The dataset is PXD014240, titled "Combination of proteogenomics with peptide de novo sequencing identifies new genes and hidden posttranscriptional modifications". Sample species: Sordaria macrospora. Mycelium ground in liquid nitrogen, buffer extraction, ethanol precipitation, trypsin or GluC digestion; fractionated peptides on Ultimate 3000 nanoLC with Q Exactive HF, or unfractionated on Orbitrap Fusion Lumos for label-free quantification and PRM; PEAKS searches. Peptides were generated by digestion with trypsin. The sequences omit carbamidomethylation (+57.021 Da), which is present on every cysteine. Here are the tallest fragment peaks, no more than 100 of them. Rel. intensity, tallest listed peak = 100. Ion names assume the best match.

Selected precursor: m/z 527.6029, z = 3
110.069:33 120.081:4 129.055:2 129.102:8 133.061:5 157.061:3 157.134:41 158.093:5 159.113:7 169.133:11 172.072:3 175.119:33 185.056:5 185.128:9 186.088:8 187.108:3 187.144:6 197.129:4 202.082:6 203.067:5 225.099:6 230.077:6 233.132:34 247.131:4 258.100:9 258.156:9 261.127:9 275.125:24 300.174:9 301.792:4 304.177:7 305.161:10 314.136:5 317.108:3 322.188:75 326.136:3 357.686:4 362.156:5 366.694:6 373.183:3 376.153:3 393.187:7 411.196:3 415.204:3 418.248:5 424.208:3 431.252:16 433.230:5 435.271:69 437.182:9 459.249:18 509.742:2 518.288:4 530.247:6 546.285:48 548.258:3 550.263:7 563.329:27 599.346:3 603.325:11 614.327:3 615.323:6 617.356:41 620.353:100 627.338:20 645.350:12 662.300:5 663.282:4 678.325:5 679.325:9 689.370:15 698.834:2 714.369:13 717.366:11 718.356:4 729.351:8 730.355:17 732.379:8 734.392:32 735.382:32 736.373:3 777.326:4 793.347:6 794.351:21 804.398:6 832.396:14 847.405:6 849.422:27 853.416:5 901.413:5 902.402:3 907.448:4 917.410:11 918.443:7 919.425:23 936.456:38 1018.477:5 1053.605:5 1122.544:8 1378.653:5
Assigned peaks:
* 175.12 = y1 +R
* 435.27 = y3 +IF
* 563.33 = y4 +Q
* 620.35 = y5 +G
* 734.39 = y6 +N
* 849.42 = y7 +N(+0.98)
* 936.46 = y8 +S
* 1122.54 = y10 +SV
* 698.83 = y12++ +HH
* 185.13 = b2 +AL
* 322.19 = b3 +H
* 459.25 = b4 +H
* 546.29 = b5 +S
* 645.35 = b6 +V
* 732.38 = b7 +S
* 366.69 = b7++
* 847.41 = b8 +N(+0.98)
* 424.21 = b8++
* 1018.48 = b10 +NG
* 509.74 = b10++
* 158.09 = y1-NH3
* 305.16 = y2-NH3
* 418.25 = y3-NH3
* 603.33 = y5-NH3
* 717.37 = y6-NH3
* 832.40 = y7-NH3
* 918.44 = y8-H2O
* 919.43 = y8-NH3
* 1378.65 = y12-H2O
* 304.18 = b3-H2O
* 627.34 = b6-H2O
* 714.37 = b7-H2O
* 357.69 = b7-H2O++
* 415.20 = b8-H2O++
* 157.13 = a2
* 431.25 = a4
* 518.29 = a5
* 617.36 = a6
* 159.11 = SV-CO internal
* 172.07 = NG internal
* 185.06 = SN(+0.98)-H2O internal
* 186.09 = GQ internal
* 187.11 = SV internal
* 202.08 = N(+0.98)N-CO internal
* 203.07 = SN(+0.98) internal
* 225.10 = HS internal
* 230.08 = N(+0.98)N internal
* 247.13 = HH-CO internal
* 275.13 = HH internal
* 317.11 = SN(+0.98)N internal
* 362.16 = HHS internal
* 110.07 = immonium H
* 120.08 = immonium F
Peptide matches:
* ALHHSVSN(+0.98)NGQIFR, 0.55
* ALHHSVSNN(+0.98)GQIFR, 0.45
The peaks do not settle the modification site.
From protein: K Homology domain-containing protein (SMACR_06322, A0A8S9A2Y0)
Measured neutral mass: 1579.787 Da